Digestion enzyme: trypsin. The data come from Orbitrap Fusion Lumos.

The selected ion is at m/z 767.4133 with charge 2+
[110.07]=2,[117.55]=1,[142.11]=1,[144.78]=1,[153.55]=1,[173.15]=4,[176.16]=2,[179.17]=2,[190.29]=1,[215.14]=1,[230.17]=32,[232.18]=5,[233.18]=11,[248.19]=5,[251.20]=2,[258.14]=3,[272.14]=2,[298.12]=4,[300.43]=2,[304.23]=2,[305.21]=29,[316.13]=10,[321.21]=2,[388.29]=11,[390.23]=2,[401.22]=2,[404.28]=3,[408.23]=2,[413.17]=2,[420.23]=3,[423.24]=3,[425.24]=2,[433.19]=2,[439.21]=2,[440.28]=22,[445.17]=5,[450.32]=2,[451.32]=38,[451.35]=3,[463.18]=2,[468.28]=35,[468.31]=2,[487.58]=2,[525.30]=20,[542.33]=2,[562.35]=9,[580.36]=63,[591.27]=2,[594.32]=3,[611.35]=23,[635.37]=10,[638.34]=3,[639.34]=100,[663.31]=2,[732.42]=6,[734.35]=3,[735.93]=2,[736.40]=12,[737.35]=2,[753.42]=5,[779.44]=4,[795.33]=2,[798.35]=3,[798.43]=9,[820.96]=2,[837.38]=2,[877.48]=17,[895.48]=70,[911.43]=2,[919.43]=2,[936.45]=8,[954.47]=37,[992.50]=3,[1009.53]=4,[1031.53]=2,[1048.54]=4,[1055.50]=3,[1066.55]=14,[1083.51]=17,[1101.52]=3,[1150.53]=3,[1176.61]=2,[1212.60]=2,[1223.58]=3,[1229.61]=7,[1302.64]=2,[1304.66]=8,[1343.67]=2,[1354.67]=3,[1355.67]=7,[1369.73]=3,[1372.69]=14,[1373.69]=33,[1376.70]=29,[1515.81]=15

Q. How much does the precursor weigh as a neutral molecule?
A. Mass (neutral) 1532.812 Da, computed as (m/z − 1.00728) × 2.

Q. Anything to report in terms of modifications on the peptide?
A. Yes, this peptide has a TMTpro tag on the N-terminus, dioxidation on W5 and a TMTpro tag on K7.

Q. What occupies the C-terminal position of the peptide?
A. K, lysine.

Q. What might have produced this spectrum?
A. (tmtpro)-YGNPW(diox)EK(tmtpro)
Est. probability: 90%

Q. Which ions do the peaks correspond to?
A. 305.21 whole tag; 316.13 int PW(diox); 440.28 a1; 445.17 int PW(diox)E; 451.32 y1; 468.28 b1; 525.30 b2; 562.35 y2-H2O; 580.36 y2; 611.35 a3; 639.34 b3; 736.40 b4; 798.43 y3; 877.48 y4-H2O; 895.48 y4; 936.45 b5-H2O; 954.47 b5; 992.50 y5-NH3; 1009.53 y5; 1048.54 y6-H2O; 1066.55 y6; 1083.51 b6

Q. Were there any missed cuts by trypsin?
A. Missed sites: 0.

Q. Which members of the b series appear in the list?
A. b1, b2, b3, b4, b5 and b6.

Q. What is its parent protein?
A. Glycogen phosphorylase, muscle form (Pygm, Q9WUB3), residues 186 to 192; number of other genes with the same peptide: 2.